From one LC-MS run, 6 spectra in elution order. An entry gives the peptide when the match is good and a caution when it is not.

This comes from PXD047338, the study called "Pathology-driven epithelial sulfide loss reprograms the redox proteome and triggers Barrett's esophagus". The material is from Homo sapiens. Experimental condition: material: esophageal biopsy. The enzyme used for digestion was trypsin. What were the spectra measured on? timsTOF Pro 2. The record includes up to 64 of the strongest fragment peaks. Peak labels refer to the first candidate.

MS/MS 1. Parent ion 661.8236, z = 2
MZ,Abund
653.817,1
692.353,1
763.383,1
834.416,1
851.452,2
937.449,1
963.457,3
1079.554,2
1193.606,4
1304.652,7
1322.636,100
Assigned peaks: 692.353: y5-NH3 | 763.383: y6-NH3 | 834.416: y7-NH3 | 851.452: y7 | 963.457: y8-NH3 | 1079.554: y9 | 1193.606: y10 | 1322.636: parent
Candidate: ENVEAAQSYRR 90%

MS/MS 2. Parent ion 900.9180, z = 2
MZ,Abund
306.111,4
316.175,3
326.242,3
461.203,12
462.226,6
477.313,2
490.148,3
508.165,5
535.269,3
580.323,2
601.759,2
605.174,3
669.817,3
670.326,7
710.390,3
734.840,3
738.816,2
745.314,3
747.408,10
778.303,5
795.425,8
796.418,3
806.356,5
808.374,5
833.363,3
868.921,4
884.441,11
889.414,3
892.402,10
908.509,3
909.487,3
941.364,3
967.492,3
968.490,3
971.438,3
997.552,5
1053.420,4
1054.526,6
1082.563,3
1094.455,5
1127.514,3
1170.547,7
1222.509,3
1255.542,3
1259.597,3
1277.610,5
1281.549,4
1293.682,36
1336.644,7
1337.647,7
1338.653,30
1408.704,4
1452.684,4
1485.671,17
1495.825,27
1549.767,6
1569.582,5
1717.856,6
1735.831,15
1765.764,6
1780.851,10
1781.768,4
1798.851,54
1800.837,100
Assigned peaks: 306.111: b3 | 508.165: b5 | 535.269: y5 | 795.425: y7 | 868.921: parent-CH4SO++ | 892.402: parent-NH3++ | 908.509: y8 | 1082.563: y10 | 1293.682: y12 | 1408.704: y13 | 1549.767: y15-NH3 | 1800.837: parent
Candidate: M[Oxidation]SASDPNSSIFLTDTAK 90%
Apparently also in the isolation window: LAEM[Oxidation]PADSGYPAYLGAR/2 at m/z 899.43, with 461.203: b4 | 967.492: y9 | 1054.526: y10 | 1337.647: y13

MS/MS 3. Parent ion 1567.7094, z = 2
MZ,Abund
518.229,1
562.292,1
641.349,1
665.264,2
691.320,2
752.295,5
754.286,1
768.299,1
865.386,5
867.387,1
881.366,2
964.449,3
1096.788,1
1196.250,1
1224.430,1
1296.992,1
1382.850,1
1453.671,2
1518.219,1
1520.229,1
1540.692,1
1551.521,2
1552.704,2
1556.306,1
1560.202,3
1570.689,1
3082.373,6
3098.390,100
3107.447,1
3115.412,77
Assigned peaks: 518.229: y4 | 665.264: y5 | 752.295: y6 | 865.386: y7 | 964.449: y8 | 1552.704: y14
Candidate: M[Oxidation]FFDAELSQMQTHVSDTSVVLSM[Oxidation]DNNR 60% or MFFDAELSQM[Oxidation]QTHVSDTSVVLSM[Oxidation]DNNR 25%
The doubt is over which residue is modified.

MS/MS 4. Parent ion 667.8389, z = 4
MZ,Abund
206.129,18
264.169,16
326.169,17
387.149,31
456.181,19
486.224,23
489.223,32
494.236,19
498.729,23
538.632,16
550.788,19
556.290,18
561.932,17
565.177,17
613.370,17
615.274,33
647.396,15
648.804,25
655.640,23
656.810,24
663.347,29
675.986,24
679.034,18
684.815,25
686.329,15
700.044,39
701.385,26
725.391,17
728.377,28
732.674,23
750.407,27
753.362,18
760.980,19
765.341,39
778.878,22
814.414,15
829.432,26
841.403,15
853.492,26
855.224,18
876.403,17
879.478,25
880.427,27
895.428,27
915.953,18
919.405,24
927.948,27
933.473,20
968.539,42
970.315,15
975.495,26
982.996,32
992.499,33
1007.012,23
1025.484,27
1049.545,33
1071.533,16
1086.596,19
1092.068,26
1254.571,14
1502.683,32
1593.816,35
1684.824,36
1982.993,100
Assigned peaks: 326.169: int PEV | 387.149: b4 | 486.224: b5 | 663.347: parent-H2O++++ | 686.329: b7 | 728.377: y20+++ | 829.432: y15++ | 841.403: b24+++ | 853.492: y8-H2O | 968.539: y9 | 982.996: y18-H2O++ | 1092.068: y20++ | 1982.993: y18
Candidate: GDVDVSLPEVEGEM[Oxidation]KVPDVDIKGPK 90%

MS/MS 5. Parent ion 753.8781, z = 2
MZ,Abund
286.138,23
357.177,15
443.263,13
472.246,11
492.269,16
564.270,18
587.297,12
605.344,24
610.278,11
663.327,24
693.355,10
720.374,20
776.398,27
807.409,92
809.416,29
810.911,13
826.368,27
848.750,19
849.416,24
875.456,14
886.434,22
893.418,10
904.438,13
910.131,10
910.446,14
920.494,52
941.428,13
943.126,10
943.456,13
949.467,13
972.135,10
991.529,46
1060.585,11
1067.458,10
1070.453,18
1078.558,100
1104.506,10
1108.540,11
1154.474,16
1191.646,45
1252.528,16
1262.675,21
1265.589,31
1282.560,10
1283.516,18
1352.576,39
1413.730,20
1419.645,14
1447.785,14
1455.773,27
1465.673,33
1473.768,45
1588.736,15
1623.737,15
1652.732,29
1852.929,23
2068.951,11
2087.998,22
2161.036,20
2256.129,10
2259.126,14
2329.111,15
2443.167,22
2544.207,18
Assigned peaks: -
Candidate: no peptide assigned
A peptide near this m/z would explain some peaks: VADALTNAVAHVDDM[Oxidation]PNALSALSDLHAHK/4 at m/z 753.87, with 286.138: b3 | 357.177: b4 | 492.269: y4 | 720.374: y6 | 807.409: y7 | 920.494: y8 | 991.529: y9 | 1078.558: y10 | 1191.646: y11

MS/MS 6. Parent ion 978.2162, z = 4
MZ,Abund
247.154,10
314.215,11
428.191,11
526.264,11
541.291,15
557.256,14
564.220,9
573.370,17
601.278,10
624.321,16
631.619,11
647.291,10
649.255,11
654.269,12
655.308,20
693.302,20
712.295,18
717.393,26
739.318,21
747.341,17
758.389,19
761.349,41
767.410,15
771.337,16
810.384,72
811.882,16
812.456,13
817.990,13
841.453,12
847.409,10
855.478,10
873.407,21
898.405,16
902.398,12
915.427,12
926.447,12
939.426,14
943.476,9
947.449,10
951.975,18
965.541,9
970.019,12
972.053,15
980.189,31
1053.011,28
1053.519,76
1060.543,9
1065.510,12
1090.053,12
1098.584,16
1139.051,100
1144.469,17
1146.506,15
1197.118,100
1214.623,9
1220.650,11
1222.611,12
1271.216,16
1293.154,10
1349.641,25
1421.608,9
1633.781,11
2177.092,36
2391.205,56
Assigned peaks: 739.318: b8 | 810.384: y14++ | 943.476: y17-NH3++ | 951.975: y17++ | 1053.011: y19++ | 1139.051: y21++ | 1144.469: b13 | 1293.154: y25-H2O++ | 1421.608: b16
Candidate: FVSSSSSGAYGGGYGGVLTASDGLLAGNEKLTM[Oxidation]QNLNDR 60% or something else 40%